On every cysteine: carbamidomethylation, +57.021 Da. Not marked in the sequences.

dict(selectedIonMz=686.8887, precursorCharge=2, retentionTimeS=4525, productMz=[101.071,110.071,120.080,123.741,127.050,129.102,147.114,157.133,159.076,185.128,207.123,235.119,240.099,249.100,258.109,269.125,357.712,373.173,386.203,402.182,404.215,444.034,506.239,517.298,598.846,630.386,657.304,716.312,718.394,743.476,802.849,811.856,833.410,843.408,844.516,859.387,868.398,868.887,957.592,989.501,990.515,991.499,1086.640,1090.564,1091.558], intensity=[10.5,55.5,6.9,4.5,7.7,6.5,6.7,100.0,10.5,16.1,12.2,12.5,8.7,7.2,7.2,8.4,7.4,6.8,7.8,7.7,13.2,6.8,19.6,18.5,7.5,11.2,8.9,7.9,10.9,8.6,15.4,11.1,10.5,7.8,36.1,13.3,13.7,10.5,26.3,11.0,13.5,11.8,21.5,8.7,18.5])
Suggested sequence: GTQELTLILEQK
Conf.: very strong
Chemical formula: C60H105N15O21
Precursor error: +1.4 ppm
Share of listed intensity explained: 30%
Backbone bonds with an ion: 9 of 11
Protein: Transmembrane protein (TGME49_288840, S8EZT3)
Observed mass: 1371.763 Da
Order not shown by the fragments: G1-T2, E10-Q11
Matched peaks:
* 147.11 = y1
* 404.22 = y3
* 517.30 = y4
* 630.39 = y5
* 743.48 = y6
* 844.52 = y7
* 957.59 = y8
* 1086.64 = y9
* 159.08 = b2
* 129.10 = y1-H2O
* 386.20 = y3-H2O
* 598.85 = y10-H2O^2
* 269.13 = b3-H2O
* 101.07 = immonium Q

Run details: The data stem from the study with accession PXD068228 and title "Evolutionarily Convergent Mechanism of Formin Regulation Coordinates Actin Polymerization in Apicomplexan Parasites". The biological source of the sample is Toxoplasma gondii ME49. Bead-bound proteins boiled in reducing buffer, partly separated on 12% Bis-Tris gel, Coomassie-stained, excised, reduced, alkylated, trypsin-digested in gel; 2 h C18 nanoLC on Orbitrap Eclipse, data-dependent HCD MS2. Experimental condition: strain: ME49; extract: in-gel tryptic digest. Digest: trypsin. MS/MS acquired on Orbitrap Eclipse.